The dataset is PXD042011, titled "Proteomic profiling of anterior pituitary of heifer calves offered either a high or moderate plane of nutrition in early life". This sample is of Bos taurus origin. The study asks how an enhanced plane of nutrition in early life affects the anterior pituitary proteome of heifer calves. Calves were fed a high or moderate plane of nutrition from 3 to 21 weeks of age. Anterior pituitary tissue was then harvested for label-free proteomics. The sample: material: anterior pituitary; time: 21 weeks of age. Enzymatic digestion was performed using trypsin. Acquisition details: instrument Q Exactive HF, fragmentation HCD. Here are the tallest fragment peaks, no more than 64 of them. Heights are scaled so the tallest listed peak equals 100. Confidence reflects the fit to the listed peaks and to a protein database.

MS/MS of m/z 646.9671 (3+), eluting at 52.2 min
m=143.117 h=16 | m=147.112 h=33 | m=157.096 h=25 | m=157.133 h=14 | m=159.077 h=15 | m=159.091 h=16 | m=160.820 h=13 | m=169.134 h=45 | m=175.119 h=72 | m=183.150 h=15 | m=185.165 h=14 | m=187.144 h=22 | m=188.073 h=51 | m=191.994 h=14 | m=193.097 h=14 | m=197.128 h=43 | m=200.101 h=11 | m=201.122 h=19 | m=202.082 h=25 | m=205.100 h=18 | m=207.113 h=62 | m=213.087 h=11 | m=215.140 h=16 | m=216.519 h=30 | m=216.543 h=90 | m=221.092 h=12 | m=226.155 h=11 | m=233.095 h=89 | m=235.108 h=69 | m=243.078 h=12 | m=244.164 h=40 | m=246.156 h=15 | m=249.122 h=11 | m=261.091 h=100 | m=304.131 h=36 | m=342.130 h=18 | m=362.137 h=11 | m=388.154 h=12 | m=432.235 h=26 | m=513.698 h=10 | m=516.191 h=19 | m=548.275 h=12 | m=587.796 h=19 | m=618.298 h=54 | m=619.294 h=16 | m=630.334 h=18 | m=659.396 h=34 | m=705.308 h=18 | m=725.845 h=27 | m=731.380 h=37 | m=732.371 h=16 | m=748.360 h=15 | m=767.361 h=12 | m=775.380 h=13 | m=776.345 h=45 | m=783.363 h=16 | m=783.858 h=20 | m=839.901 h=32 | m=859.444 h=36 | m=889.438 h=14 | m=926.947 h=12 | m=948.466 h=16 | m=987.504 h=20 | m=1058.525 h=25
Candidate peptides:
  MELDFEPDTSDGGTLRR (prob. 0.90)
Molecular formula: C80H127N23O31S | Theoretical neutral mass: 1937.8789 Da | Share of listed intensity explained: 27% | Cleavages seen: 6 of 16 | Order not fixed by the main ion series: M1-E2, F5-E6, P7-D11, G12-R16
Fragment ions:
m=143.117 h=16 (?) | m=147.112 h=33 (?) | m=157.096 h=25 (?) | m=157.133 h=14 (?) | m=159.077 h=15 (?) | m=159.091 h=16 (?) | m=160.820 h=13 (?) | m=169.134 h=45 (?) | m=175.119 h=72 (y1) | m=183.150 h=15 (?) | m=185.165 h=14 (?) | m=187.144 h=22 (?) | m=188.073 h=51 (?) | m=191.994 h=14 (?) | m=193.097 h=14 (?) | m=197.128 h=43 (?) | m=200.101 h=11 (?) | m=201.122 h=19 (?) | m=202.082 h=25 (?) | m=205.100 h=18 (?) | m=207.113 h=62 (?) | m=213.087 h=11 (?) | m=215.140 h=16 (?) | m=216.519 h=30 (?) | m=216.543 h=90 (?) | m=221.092 h=12 (?) | m=226.155 h=11 (?) | m=233.095 h=89 (a2) | m=235.108 h=69 (?) | m=243.078 h=12 (b2-H2O) | m=244.164 h=40 (?) | m=246.156 h=15 (?) | m=249.122 h=11 (?) | m=261.091 h=100 (b2) | m=304.131 h=36 (?) | m=342.130 h=18 (int(EPD)) | m=362.137 h=11 (?) | m=388.154 h=12 (?) | m=432.235 h=26 (?) | m=513.698 h=10 (?) | m=516.191 h=19 (int(PDTSD)) | m=548.275 h=12 (?) | m=587.796 h=19 (y11++) | m=618.298 h=54 (?) | m=619.294 h=16 (?) | m=630.334 h=18 (?) | m=659.396 h=34 (y6) | m=705.308 h=18 (?) | m=725.845 h=27 (y13++) | m=731.380 h=37 (?) | m=732.371 h=16 (?) | m=748.360 h=15 (?) | m=767.361 h=12 (?) | m=775.380 h=13 (?) | m=776.345 h=45 (?) | m=783.363 h=16 (y14++) | m=783.858 h=20 (y14++ 13C) | m=839.901 h=32 (y15++) | m=859.444 h=36 (?) | m=889.438 h=14 (?) | m=926.947 h=12 (?) | m=948.466 h=16 (?) | m=987.504 h=20 (?) | m=1058.525 h=25 (?)